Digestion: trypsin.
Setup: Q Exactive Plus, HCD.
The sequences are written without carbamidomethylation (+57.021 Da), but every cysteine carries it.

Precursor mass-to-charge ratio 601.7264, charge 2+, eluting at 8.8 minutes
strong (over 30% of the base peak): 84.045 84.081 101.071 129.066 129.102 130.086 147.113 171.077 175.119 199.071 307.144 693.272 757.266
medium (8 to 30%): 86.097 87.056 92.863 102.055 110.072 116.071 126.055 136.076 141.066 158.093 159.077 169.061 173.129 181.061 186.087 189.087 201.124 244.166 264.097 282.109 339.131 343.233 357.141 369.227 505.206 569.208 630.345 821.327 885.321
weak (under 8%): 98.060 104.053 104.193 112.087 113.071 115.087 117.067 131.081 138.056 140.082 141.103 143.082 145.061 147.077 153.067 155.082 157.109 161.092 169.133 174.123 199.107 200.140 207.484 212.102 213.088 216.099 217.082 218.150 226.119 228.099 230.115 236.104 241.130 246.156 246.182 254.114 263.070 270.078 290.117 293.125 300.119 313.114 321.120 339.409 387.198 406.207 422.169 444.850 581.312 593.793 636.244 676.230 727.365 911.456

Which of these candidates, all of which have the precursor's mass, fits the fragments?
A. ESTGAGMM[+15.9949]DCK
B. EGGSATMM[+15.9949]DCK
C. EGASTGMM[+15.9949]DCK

A

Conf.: 0.95
Fragment annotation: 84.081 imm K-NH3; 129.102 y1-H2O; 84.045 imm E-H2O; 307.144 y2; 147.113 y1; 130.086 y1-NH3; 757.266 y6; 199.071 b2-H2O; 693.272 y6-CH4SO; 102.055 a1; 357.141 b4-H2O; 186.087 GAG internal; 189.087 a2; 885.321 y8; 505.206 y4-CH4SO; 821.327 y8-CH4SO; 569.208 y4; 422.169 y3; 212.102 TGA-H2O internal; 290.117 y2-NH3; 217.082 b2; 230.115 TGA internal; 104.053 imm M; 300.119 b3-H2O